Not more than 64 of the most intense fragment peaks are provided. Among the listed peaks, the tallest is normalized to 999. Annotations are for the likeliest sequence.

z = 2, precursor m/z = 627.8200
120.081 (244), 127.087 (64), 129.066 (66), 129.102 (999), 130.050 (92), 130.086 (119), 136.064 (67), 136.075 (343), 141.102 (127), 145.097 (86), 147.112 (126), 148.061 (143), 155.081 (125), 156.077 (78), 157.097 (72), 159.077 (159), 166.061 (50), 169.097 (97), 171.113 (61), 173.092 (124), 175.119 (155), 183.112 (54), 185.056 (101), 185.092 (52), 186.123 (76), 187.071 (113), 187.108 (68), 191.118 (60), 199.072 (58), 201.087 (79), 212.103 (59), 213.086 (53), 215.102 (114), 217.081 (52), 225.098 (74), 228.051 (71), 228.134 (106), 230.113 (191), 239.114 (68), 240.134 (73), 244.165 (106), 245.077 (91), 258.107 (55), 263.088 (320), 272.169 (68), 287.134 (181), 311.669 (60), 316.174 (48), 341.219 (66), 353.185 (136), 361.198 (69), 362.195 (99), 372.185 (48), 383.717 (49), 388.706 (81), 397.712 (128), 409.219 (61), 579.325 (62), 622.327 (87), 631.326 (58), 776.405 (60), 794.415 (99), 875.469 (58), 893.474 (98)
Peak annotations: y1 +E (148.06) | y2 +D (263.09) | b2 +DA (187.07) | b4 +KG (372.19) | b6 +LH (622.33) | b6²⁺ (311.67) | b7²⁺ +T (362.20) | b8 +A (794.42) | b8²⁺ (397.71) | y1-H2O (130.05) | y2-H2O (245.08) | b7-H2O²⁺ (353.19) | b8-H2O (776.41) | b8-H2O²⁺ (388.71) | b9-H2O (875.47) | a2 (159.08) | int(GLHT) (409.22)
Likeliest peptide: DAKGLHTAVVDE (confident, 99%)
Modified residues: none
Monoisotopic mass: 1253.6252 Da
Precursor mass error: +0.2 ppm
Explained intensity: 26%
Bonds covered: 7 of 11
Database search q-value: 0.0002
Order taken from the database: D1-A2, K3-G4, L5-H6

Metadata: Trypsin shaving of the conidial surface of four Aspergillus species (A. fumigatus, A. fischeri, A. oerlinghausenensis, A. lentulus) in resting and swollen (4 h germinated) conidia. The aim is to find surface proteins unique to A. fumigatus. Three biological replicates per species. Recorded for this sample: material: conidial surface peptides (trypsin shaving); medium: potato dextrose agar. Digestion protease: trypsin. Instrument | Q Exactive HF.